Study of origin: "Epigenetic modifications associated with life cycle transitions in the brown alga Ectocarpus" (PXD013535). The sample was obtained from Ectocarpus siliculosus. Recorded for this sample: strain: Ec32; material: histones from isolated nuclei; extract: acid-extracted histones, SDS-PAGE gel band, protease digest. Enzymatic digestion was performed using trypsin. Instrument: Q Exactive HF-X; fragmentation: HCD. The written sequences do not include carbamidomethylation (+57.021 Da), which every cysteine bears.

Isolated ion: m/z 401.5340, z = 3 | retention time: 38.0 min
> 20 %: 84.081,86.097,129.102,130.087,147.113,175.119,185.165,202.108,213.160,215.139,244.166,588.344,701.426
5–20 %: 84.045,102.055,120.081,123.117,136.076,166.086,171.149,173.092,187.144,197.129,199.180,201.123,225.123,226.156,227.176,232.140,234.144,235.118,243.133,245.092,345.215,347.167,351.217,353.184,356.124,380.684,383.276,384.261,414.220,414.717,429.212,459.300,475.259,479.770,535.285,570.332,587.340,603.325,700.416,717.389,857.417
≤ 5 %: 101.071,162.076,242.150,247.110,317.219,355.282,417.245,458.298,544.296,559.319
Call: VVM[Oxidation]PHFDVDK
Est. probability: 90%
Calculated monoisotopic mass: 1201.5801 Da | Matched intensity: 17% | Measured neutral mass: 1201.580 Da
Peaks accounted for:
m/z 147.113: y1
m/z 380.684: y6²⁺
m/z 857.417: y7
m/z 429.212: y7²⁺
m/z 129.102: y1-H2O
m/z 130.087: y1-NH3
m/z 171.149: a2
m/z 84.081: immonium K-NH3
m/z 120.081: immonium F